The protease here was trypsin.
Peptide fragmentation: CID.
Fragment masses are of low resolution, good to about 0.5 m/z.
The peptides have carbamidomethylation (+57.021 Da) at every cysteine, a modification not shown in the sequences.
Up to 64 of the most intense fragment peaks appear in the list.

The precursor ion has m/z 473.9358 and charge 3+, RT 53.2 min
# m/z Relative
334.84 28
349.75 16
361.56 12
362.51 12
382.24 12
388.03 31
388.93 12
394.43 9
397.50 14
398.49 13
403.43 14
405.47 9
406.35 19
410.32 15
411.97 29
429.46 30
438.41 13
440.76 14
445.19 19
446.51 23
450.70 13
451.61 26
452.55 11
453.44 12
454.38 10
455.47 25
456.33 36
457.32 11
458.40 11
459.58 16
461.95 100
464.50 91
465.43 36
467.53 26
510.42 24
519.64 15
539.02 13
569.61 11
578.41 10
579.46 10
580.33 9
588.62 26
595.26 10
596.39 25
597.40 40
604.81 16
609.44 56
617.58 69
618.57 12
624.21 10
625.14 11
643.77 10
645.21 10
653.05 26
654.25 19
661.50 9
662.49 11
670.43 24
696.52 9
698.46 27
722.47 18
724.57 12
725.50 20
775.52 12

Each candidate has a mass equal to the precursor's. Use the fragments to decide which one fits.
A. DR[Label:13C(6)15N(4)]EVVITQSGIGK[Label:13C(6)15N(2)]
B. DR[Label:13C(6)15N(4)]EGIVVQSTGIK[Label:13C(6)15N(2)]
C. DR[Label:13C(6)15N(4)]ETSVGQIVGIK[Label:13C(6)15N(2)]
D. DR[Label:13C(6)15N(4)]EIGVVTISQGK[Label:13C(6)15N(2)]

DR[Label:13C(6)15N(4)]EVVITQSGIGK[Label:13C(6)15N(2)] (A).

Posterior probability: 0.99
Identified fragments: 349.75 (y7^2+) | 382.24 (y4) | 406.35 (y8^2+) | 510.42 (b4) | 597.40 (y6) | 609.44 (b5) | 653.05 (y12^2+) | 698.46 (y7) | 722.47 (b6)